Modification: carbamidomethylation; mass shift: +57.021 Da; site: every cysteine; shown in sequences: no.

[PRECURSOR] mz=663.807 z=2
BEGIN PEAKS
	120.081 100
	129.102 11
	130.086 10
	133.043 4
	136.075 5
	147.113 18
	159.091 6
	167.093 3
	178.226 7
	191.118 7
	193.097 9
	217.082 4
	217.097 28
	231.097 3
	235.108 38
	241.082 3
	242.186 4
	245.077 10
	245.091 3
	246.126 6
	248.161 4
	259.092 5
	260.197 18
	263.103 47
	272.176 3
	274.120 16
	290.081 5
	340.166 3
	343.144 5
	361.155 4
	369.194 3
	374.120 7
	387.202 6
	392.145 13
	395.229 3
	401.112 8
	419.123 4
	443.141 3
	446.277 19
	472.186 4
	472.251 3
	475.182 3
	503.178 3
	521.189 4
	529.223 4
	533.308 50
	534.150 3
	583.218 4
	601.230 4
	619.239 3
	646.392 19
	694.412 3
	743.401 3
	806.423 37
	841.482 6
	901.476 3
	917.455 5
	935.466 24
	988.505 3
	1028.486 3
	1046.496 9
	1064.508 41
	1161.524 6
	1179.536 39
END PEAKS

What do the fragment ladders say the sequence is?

A precursor at m/z 663.807 with charge 2+ means a neutral mass of 1325.599 Da.

Take water plus a proton (19.018) as the start and read the y series from the C-terminus:
y1 147.113: +128.095 = K
y2 260.197: +113.084 = L/I
y3 446.277: +186.080 = W
y4 533.308: +87.031 = S
y5 646.392: +113.084 = L/I
y6 806.423: +160.031 = C(+57.02)
y7 935.466: +129.043 = E
y8 1064.508: +129.042 = E
y9 1179.536: +115.028 = D
The gap from the last y ion to the whole peptide (MH+) is 147.07, which corresponds to F

b-ion ladder, read starting at the N-terminus, from a single proton (1.007):
b2 263.103: +262.096 = a gap, perhaps D + F, or M + M
b3 392.145: +129.042 = E
b4 521.189: +129.044 = E

The peptide comes out as FDEECISWLK, calculated mass 1325.596 Da. Note that the steps do not separate L from I.

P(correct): 0.99
Fragment annotation: imm(F) = 120.081; y4 = 533.308; b2 = 263.103; y8 = 1064.508; y9 = 1179.536; a2 = 235.108; y6 = 806.423; y7 = 935.466; y3 = 446.277; y5 = 646.392; y1 = 147.113; y2 = 260.197; internal CI = 274.120; b3 = 392.145; y1-H2O = 129.102; y1-NH3 = 130.086; internal DE = 245.077; y8-H2O = 1046.496; internal EEC-H2O = 401.112; internal DEE = 374.120; y9-H2O = 1161.524; internal CI-CO = 246.126; imm(W) = 159.091; internal ISW = 387.202; y7-H2O = 917.455; internal CIS-H2O = 343.144; internal EE = 259.092; internal EC = 290.081; internal DE-CO = 217.082; y2-H2O = 242.186; internal EEC = 419.123; imm(C(cam)) = 133.043; internal CIS = 361.155; b4 = 521.189; internal DEEC = 534.150; internal EE-CO = 231.097; internal EE-H2O = 241.082; internal ISW-H2O = 369.194; b2-H2O = 245.091; b4-H2O = 503.178